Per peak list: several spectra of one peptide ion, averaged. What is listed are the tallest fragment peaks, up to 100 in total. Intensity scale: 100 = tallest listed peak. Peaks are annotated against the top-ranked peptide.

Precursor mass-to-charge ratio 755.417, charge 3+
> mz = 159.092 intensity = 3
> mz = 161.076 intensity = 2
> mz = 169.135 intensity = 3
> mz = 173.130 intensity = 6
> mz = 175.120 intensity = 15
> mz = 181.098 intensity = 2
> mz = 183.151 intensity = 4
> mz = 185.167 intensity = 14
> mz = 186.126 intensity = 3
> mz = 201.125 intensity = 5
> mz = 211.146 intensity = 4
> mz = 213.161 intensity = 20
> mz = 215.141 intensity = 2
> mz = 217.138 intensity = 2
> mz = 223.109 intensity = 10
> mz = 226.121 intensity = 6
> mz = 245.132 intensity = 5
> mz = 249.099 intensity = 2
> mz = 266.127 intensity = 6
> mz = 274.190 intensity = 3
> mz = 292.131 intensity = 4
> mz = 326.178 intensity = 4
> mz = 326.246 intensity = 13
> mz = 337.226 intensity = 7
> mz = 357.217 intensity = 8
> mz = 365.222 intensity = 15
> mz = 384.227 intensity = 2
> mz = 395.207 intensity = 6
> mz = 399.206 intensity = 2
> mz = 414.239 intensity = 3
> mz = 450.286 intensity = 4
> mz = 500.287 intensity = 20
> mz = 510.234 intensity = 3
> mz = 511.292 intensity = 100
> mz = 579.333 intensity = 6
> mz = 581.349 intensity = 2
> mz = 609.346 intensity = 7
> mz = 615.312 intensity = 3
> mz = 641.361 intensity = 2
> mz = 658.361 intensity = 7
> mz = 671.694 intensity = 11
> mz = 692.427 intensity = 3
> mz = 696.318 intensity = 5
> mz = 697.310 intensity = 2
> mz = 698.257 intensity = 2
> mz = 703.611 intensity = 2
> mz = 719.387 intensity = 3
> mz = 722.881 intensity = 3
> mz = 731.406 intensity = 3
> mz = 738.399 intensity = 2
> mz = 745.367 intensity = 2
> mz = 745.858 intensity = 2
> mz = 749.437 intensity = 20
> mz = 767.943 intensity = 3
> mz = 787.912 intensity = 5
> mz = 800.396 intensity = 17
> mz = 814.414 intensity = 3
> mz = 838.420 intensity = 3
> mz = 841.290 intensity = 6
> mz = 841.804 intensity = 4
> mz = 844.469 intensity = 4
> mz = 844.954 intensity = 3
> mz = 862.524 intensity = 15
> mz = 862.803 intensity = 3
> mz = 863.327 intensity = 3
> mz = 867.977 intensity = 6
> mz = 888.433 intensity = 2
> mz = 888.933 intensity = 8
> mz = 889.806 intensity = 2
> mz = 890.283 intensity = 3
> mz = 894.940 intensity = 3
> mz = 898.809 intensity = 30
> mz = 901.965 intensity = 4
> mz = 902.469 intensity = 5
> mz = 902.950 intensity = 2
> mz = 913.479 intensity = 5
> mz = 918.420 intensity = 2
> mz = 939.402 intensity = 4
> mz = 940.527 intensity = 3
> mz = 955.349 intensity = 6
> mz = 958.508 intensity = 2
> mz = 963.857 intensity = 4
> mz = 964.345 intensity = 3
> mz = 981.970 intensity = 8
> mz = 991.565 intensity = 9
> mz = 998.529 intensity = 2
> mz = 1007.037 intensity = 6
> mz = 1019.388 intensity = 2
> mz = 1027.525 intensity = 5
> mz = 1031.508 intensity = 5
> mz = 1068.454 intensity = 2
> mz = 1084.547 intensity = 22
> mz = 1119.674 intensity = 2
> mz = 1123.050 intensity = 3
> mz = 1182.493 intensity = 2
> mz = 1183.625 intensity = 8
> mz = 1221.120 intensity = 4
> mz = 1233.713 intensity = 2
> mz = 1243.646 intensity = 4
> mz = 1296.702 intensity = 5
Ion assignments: 175.120 -> y1 +R | 274.190 -> y2 +V | 500.287 -> y4 +PE | 615.312 -> y5 +D | 800.396 -> y7 +GQ | 913.479 -> y8 +L | 1027.525 -> y9 +N | 1084.547 -> y10 +G | 1183.625 -> y11 +V | 1296.702 -> y12 +L | 867.977 -> y16-NH3^2+ | 738.399 -> b7-H2O | 326.178 -> int. PEV | 326.246 -> int. VIL | 384.227 -> int. LVGN
Peptide call: (ac)-ASRGVN(deam)KVILVGNLGQDPEVR, firm, 98%
PTMs: acetylation on the N-terminus and deamidation on N6 | Matched intensity: 20% | Order not shown by the fragments: A1-I9, G15-Q16, P18-E19

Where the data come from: Source organism: Escherichia coli. The experiment used HCD for fragmentation.